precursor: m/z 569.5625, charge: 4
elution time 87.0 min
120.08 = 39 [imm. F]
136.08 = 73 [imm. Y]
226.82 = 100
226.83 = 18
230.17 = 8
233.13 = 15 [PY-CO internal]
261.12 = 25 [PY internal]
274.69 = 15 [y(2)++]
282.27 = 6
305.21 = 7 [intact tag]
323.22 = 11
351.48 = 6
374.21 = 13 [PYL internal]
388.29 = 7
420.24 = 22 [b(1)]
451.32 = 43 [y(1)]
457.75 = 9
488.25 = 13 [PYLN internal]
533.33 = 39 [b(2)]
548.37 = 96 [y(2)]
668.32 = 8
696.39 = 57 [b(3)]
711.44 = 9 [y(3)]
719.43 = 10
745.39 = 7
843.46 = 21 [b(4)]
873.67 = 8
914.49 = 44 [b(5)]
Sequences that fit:
#1 (tmtpro)-DIYFAPYLNYYPK(tmtpro)	almost certain
Modified residues: a TMTpro tag on the N-terminus and a TMTpro tag on K13 | Calculated monoisotopic mass: 2274.2222 Da | Precursor error: -0.6 ppm | Matched intensity: 73% | Bond coverage: 8 of 12 | Protein match: DUF3570 domain-containing protein (Bd0652, Q6MQ34) | Protein positions: 301-313 | Organism: Bdellovibrio bacteriovorus | Precursor neutral mass: 2274.221 Da | Residues whose order the peaks leave open: P6-Y10

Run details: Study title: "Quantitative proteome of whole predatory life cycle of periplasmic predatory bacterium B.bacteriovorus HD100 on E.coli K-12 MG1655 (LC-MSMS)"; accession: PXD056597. The sample analysed here came from Bdellovibrio bacteriovorus HD100. Experimental condition: strain: HD100 and K-12 MG1655; material: cell pellet; genotype: wild type; medium: Ca/HEPES buffer. The digestion used trypsin. Mass spectrometer: Orbitrap Fusion Lumos.